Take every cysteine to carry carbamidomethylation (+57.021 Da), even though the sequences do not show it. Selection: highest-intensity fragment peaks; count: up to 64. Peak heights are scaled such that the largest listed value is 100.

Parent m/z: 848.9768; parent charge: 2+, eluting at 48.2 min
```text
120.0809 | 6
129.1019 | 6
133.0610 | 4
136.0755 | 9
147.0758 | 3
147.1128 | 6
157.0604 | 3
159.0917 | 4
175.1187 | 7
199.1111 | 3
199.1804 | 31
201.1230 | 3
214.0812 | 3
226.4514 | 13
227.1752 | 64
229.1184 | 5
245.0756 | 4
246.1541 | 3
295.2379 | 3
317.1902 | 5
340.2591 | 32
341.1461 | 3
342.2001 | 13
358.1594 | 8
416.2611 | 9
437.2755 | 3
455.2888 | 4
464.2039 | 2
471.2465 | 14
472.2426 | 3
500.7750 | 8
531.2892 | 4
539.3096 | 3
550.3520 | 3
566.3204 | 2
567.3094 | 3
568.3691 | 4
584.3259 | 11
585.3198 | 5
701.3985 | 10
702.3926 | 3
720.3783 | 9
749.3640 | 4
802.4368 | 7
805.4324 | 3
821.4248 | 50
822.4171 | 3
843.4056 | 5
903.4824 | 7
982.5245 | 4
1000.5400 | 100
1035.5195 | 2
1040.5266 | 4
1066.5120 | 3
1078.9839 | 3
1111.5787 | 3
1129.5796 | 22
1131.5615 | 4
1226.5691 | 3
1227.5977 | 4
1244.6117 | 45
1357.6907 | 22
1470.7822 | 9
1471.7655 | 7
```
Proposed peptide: LLLLDEPTTGLDVAAR - 99%
PTMs: none; Elemental formula: C75H129N19O25; Calculated mass: 1695.9407 Da; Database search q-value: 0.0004
Interpreted peaks: 175.1187 [y1], 199.1804 [a2], 201.1230 [LD-CO internal], 227.1752 [b2], 229.1184 [LD internal], 245.0756 [DE internal], 246.1541 [y2], 317.1902 [y3], 340.2591 [b3], 342.2001 [LLD internal], 358.1594 [LDE internal], 416.2611 [y4], 455.2888 [LLLD internal], 471.2465 [LLDE internal], 500.7750 [y10^2], 531.2892 [y5], 550.3520 [b5-H2O], 568.3691 [b5], 701.3985 [y7], 802.4368 [y8], 903.4824 [y9], 982.5245 [y10-H2O], 1000.5400 [y10], 1111.5787 [y11-H2O], 1129.5796 [y11], 1227.5977 [y12-NH3], 1244.6117 [y12], 1357.6907 [y13], 1470.7822 [y14]

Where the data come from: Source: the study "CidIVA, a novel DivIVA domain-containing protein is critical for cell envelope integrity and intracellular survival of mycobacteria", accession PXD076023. Conditions of this sample: organism: Mycobacterium smegmatis; material: cell lysate immunoprecipitate; treatment: anti-FLAG pull-down; time: 12 h growth. Cleavage enzyme: trypsin. Peptides were fragmented with HCD and the spectra were recorded on orbitrap.